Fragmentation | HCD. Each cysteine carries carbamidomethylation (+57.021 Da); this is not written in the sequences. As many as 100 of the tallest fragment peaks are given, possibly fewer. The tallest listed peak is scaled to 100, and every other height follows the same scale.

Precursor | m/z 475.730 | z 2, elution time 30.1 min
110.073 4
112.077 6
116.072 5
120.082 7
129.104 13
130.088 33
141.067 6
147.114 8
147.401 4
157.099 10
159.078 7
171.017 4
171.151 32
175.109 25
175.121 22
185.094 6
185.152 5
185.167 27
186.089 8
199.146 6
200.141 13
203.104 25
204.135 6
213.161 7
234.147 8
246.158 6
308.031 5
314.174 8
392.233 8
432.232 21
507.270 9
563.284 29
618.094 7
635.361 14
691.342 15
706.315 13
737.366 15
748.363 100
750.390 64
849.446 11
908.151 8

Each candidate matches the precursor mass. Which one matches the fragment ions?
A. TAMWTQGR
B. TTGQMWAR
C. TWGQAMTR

B fits best.

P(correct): 0.90
Identified fragments: y1 at 175.121, y2 at 246.158, y3 at 432.232, y4 at 563.284, y5 at 691.342, y6 at 748.363, b2 at 203.104, b2-18 at 185.094, a2 at 175.109